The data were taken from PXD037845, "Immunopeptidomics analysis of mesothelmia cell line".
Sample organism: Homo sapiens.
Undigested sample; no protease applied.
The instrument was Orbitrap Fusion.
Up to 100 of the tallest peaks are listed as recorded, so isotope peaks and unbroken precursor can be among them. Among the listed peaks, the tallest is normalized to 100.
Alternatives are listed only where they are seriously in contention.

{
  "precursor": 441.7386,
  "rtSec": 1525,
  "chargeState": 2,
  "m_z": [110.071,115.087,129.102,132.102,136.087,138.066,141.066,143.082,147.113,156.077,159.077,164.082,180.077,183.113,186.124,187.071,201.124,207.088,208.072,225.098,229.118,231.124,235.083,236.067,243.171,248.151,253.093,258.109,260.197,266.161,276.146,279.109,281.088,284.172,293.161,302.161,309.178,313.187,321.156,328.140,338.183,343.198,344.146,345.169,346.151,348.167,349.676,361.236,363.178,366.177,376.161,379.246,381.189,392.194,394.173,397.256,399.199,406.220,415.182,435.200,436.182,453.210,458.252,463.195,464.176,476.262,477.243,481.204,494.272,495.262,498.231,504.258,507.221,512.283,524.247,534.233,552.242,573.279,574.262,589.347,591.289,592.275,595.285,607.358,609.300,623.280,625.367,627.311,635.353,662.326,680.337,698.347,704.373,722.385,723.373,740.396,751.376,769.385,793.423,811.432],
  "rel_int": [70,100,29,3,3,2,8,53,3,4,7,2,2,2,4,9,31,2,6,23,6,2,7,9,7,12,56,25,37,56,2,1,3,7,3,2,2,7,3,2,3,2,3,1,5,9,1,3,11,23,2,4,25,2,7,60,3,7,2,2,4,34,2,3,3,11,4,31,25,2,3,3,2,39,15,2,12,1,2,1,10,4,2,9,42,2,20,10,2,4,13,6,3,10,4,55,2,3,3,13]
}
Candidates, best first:
* AADIDHKL	0.99
Elemental formula: C38H63N11O13; Precursor mass error: +2.2 ppm; Share of listed intensity explained: 69%; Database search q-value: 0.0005; Species: Homo sapiens; Order taken from the database: none
Peak annotations:
115.087: a2
110.071: immonium H
397.256: y3
266.161: int HK
253.093: int DH
740.396: y6
143.082: b2
512.283: y4
260.197: y2
481.204: int DIDH
201.124: int DI-CO
494.272: y4-H2O
381.189: int DHK
258.109: b3
366.177: int IDH
225.098: int DH-CO
625.367: y5
811.432: y7
722.385: y6-H2O
607.358: y5-H2O
187.071: int AD
243.171: y2-NH3
313.187: y5²⁺
406.220: y7²⁺
159.077: int AD-CO
229.118: int DI
723.373: y6-NH3
379.246: y3-H2O
793.423: y7-H2O
132.102: y1
344.146: int DID
495.262: y4-NH3
751.376: b7
415.182: int ADID
595.285: a6
623.280: b6